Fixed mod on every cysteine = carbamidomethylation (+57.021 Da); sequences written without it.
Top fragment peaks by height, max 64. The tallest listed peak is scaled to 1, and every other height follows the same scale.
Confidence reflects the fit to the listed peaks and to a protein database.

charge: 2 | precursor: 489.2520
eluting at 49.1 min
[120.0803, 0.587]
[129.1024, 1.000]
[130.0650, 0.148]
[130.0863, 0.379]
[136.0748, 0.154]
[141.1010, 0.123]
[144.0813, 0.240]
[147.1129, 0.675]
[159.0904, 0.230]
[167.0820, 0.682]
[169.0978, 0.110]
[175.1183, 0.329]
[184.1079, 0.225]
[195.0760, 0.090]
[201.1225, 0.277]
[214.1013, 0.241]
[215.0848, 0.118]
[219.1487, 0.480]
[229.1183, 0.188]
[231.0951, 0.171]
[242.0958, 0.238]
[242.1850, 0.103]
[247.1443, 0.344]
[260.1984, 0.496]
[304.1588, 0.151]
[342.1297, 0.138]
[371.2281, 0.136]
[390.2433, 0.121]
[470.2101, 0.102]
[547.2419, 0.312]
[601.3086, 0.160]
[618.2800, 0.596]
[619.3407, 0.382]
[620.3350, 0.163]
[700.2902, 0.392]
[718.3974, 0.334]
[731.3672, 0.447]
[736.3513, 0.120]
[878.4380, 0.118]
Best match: VFIAGGEER [highly likely]
Mods: none | Molecular formula: C43H68N12O14 | Explained intensity: 30% | Bond coverage: 6 of 8 | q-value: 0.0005 | Order not shown by the fragments: G5-E7
Annotation: y1 at 175.12, y2 at 304.16, y5 at 547.24, y6 at 618.28, y7 at 731.37, y8 at 878.44, b2 at 247.14, a2 at 219.15, immonium F at 120.08

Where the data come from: Biological source: Rattus norvegicus. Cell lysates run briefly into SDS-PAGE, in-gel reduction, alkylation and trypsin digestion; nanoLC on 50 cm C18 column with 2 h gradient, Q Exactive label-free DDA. Peptides were produced with trypsin as the protease. The mass spectrometer used for acquisition was Q Exactive.